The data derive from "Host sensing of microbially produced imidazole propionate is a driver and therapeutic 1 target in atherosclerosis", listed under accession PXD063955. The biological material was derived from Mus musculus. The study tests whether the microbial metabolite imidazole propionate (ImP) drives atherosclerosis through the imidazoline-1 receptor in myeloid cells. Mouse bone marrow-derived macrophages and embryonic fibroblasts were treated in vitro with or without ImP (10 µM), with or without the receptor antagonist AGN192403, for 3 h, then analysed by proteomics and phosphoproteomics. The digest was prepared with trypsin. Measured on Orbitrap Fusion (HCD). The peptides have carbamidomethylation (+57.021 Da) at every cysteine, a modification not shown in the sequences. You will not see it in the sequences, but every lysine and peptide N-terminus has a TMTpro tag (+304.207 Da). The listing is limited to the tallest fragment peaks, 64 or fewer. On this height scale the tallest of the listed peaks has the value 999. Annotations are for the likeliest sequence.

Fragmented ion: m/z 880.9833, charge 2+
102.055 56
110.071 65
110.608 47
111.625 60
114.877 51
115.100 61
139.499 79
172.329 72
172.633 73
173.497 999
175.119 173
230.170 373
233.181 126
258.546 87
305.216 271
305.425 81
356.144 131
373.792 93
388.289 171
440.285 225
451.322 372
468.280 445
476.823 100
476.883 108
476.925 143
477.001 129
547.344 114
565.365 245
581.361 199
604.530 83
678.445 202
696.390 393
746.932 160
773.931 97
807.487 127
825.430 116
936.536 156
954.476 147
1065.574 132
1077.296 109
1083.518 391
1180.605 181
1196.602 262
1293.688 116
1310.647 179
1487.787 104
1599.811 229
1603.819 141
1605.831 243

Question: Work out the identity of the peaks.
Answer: b1 (468.28), b3 (696.39), b6 (1083.52), y1 (451.32), whole tag (305.22), b7 (1196.60), y2 (565.37), a1 (440.29), y3 (678.45), b2 (581.36), y7 (1180.61), b8 (1310.65), y5 (936.54), b5 (954.48), y6 (1065.57), y4 (807.49), y8 (1293.69), b4 (825.43), E immonium (102.06)

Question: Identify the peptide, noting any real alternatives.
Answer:
1) YIDQ(+0.98)EELNK | high

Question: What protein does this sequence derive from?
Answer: Heat shock protein HSP 90-alpha (Hsp90aa1, P07901), residues 285 to 293 (not unique: other genes encoding it, 1).

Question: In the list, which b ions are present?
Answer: b1, b2, b3, b4, b5, b6, b7 and b8.

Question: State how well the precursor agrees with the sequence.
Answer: The expected m/z is 880.9817, making the error +1.8 ppm.

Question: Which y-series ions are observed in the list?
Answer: y1, y2, y3, y4, y5, y6, y7 and y8.